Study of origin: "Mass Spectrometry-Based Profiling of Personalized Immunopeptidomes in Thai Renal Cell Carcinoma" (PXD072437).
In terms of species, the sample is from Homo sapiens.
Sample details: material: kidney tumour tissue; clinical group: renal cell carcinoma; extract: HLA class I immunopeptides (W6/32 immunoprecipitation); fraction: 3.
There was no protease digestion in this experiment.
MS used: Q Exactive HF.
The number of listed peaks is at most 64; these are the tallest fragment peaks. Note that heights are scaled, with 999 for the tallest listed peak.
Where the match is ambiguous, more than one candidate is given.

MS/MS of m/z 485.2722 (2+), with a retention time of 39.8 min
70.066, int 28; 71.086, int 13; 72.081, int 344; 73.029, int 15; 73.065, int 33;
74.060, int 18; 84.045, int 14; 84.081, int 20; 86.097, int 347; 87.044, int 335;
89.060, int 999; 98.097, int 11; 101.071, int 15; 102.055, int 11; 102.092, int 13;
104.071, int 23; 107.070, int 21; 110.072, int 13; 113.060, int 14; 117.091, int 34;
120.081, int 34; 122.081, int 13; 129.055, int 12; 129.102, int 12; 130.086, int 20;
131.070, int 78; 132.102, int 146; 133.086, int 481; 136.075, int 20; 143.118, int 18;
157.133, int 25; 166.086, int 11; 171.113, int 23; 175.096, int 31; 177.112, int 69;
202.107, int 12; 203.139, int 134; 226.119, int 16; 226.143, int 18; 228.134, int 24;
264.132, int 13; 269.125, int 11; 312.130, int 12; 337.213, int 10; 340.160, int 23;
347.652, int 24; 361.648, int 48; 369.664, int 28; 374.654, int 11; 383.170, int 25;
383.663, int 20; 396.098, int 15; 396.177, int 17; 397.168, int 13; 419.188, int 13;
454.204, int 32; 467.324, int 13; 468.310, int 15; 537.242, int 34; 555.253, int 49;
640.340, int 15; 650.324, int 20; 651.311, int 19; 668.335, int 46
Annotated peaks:
- 70.07: imm. P
- 72.08: imm. V
- 74.06: imm. T
- 84.05: imm. Q-NH3
- 86.10: imm. L/I
- 101.07: imm. Q
- 132.10: y1
- 203.14: y2
- 226.12: b2
- 340.16: b3
- 454.20: b4
- 537.24: b5-H2O
- 555.25: b5
- 640.34: a6
- 650.32: b6-H2O
- 651.31: b6-NH3
- 668.34: b6
Proposed peptides:
1) PQNNTLVAL, 99%
Formula: C42H72N12O14; Mass error: +0.8 ppm; Share of listed intensity explained: 32%; Protein: F-box only protein 28 (FBXO28, Q9NVF7); Location: 59-67; Species: Homo sapiens; Precursor neutral mass: 968.530 Da